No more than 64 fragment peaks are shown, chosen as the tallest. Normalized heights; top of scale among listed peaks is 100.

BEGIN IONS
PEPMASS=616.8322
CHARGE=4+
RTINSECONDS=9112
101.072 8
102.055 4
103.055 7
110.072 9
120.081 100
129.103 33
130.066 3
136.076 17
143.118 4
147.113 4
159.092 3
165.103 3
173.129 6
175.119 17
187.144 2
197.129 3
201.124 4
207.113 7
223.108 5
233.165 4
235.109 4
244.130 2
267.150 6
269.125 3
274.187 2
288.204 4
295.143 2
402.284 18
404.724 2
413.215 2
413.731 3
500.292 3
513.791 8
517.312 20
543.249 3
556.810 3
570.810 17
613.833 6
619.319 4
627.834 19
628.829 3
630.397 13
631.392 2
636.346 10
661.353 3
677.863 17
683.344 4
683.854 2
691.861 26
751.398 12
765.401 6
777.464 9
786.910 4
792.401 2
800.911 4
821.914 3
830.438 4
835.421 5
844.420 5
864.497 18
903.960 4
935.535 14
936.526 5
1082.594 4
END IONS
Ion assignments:
101.07,imm(Q)
102.06,imm(E)
120.08,imm(F)
173.13,int(SL-CO)
175.12,y1
201.12,int(SL)
207.11,int(SF-CO)
235.11,int(SF)
244.13,int(DK)
274.19,y2
402.28,y3
404.72,b6-H2O++
413.73,b6++
500.29,y4-NH3
513.79,b8++
517.31,y4
570.81,b9++
619.32,b10-NH3++
627.83,b10++
630.40,y5
683.34,b11-NH3++
691.86,b11++
765.40,b12++
777.46,y6
792.40,b13-NH3++
800.91,b13++
835.42,b14-H2O++
844.42,b14++
864.50,y7
935.54,y8
1082.59,y9
Rank 1: [+42.0106]-EREQIKSLNNQFASFIDKVR (99%)
Modifications: acetylation on the N-terminus; Theoretical neutral mass: 2463.2870 Da; Error: +5.1 ppm; Cleavages seen: 13 of 19; From protein: Keratin, type II cytoskeletal 1 (KRT1, P04264); Location: 180-199; Protein's organism: Homo sapiens; Residues the ladder does not order: E1-K6, S7-L8

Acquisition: The sample under study is from Homo sapiens. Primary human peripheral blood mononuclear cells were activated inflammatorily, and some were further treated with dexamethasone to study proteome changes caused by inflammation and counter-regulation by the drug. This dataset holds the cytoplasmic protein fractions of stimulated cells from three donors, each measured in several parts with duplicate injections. The proteins were cleaved with trypsin. Fragmentation mode: HCD.